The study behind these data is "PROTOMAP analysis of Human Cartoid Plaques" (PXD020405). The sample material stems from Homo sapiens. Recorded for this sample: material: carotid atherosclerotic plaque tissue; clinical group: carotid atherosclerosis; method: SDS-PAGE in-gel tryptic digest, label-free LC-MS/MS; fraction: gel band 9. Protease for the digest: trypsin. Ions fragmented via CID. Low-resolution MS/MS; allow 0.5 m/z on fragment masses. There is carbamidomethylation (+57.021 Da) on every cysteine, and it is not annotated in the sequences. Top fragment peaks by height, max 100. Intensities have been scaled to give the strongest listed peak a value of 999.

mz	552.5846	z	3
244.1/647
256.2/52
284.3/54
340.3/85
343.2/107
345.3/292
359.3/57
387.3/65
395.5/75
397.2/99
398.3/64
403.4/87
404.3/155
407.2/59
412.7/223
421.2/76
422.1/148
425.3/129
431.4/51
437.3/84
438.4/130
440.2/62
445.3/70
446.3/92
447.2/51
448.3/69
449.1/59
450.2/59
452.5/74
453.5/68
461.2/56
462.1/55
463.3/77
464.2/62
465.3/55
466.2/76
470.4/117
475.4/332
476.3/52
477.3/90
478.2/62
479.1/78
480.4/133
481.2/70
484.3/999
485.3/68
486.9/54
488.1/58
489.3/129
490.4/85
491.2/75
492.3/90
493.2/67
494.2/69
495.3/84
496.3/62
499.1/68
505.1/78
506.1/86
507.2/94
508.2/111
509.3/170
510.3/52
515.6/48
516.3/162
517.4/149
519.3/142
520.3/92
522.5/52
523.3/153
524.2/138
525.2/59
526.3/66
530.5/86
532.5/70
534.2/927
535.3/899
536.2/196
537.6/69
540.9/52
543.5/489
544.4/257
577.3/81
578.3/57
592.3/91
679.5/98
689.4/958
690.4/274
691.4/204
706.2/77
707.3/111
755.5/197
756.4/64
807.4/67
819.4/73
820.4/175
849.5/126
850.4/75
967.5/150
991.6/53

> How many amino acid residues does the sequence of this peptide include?
The peptide is 14 residues long.

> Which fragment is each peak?
340.3: b6(2+), 345.3: y6(2+), 404.3: b7(2+), 425.3: y7(2+), 438.4: y3, 448.3: b4, 475.4: b8-H2O(2+), 477.3: y4-H2O, 484.3: b8(2+), 489.3: y8(2+), 495.3: y4, 519.3: b5, 592.3: y5, 679.5: b6, 689.4: y6, 690.4: y6 isotope, 755.5: b13(2+), 807.4: b7, 849.5: y7, 850.4: y7 isotope, 967.5: b8

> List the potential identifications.
RGSFACQCPPGYQK
Conf.: 99%

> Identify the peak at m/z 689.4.
Peak m/z 689.4 -> y6: the last 6 residues (PPGYQK), charge 1+.